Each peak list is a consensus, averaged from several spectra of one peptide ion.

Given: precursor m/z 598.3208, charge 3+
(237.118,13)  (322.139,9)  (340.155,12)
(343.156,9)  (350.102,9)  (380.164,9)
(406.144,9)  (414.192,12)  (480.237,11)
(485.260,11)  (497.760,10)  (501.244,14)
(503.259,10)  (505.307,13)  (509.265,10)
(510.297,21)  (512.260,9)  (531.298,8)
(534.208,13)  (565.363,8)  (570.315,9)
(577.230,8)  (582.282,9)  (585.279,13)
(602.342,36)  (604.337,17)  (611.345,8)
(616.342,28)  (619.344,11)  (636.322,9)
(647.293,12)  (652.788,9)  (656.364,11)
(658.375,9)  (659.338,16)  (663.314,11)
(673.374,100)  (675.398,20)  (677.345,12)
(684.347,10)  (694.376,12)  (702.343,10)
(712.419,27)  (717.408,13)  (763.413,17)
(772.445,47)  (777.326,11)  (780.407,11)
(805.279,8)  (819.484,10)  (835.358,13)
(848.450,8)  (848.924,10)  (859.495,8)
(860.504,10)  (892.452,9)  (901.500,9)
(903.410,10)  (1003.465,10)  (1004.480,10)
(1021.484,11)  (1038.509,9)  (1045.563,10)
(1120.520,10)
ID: NIFLQFEEVAVENIK
Estimated confidence: fairly high
Modified residues: none
Chemical formula: C83H129N19O25
Monoisotopic mass: 1791.9407 Da
Bond coverage: 6 of 14
Annotation:
(237.118,13)(?)  (322.139,9)(?)  (340.155,12)(?)
(343.156,9)(internal-VEN)  (350.102,9)(?)  (380.164,9)(?)
(406.144,9)(?)  (414.192,12)(internal-AVEN)  (480.237,11)(?)
(485.260,11)(y4-H2O)  (497.760,10)(?)  (501.244,14)(?)
(503.259,10)(?)  (505.307,13)(?)  (509.265,10)(?)
(510.297,21)(?)  (512.260,9)(?)  (531.298,8)(?)
(534.208,13)(internal-QFEE)  (565.363,8)(?)  (570.315,9)(?)
(577.230,8)(?)  (582.282,9)(?)  (585.279,13)(?)
(602.342,36)(y5)  (604.337,17)(?)  (611.345,8)(?)
(616.342,28)(b5)  (619.344,11)(?)  (636.322,9)(?)
(647.293,12)(?)  (652.788,9)(?)  (656.364,11)(y6-NH3)
(658.375,9)(?)  (659.338,16)(?)  (663.314,11)(?)
(673.374,100)(y6)  (675.398,20)(?)  (677.345,12)(?)
(684.347,10)(?)  (694.376,12)(?)  (702.343,10)(?)
(712.419,27)(?)  (717.408,13)(?)  (763.413,17)(b6)
(772.445,47)(y7)  (777.326,11)(?)  (780.407,11)(?)
(805.279,8)(?)  (819.484,10)(?)  (835.358,13)(?)
(848.450,8)(?)  (848.924,10)(?)  (859.495,8)(?)
(860.504,10)(?)  (892.452,9)(b7)  (901.500,9)(y8)
(903.410,10)(?)  (1003.465,10)(b8-H2O)  (1004.480,10)(b8-NH3)
(1021.484,11)(b8)  (1038.509,9)(?)  (1045.563,10)(?)
(1120.520,10)(?)

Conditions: The sample material stems from Zea mays. How were the ions fragmented? By CID.